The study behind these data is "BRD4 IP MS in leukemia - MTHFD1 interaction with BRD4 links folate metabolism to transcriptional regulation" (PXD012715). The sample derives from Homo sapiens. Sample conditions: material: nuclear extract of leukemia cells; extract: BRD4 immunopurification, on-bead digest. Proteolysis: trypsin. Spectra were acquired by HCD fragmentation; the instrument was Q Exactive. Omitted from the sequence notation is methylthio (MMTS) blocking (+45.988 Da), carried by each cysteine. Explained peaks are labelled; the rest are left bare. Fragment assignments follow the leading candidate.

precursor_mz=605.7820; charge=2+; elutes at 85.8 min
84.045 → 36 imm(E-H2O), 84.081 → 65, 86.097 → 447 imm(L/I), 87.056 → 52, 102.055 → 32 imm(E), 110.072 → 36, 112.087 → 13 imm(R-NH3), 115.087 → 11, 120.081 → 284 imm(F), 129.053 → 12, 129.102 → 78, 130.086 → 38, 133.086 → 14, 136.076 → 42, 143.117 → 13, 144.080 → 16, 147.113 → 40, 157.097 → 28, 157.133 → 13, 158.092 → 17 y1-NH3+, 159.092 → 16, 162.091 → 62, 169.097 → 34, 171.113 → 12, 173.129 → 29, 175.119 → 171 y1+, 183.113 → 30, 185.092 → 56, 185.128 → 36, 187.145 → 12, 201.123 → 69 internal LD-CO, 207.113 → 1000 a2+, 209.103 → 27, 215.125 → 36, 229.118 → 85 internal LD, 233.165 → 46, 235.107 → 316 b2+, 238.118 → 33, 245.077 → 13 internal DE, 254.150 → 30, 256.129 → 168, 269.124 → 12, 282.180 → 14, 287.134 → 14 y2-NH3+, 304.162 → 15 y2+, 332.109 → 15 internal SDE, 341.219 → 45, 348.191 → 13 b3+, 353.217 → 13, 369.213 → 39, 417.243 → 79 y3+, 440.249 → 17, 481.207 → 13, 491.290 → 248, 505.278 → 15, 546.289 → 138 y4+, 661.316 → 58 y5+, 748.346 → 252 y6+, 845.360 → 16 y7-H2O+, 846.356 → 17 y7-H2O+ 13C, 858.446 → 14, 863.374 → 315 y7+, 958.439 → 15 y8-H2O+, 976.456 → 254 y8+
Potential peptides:
1. SFLDSDELER, probability 0.99
Modifications: none
Precursor error: -1.6 ppm
Backbone bonds with an ion: 8 of 9
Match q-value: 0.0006
Protein: RNA-binding protein 39 (RBM39, Q14498)
Location: 337-346
Measured neutral mass: 1209.549 Da
Cleavage: one end was not made by the enzyme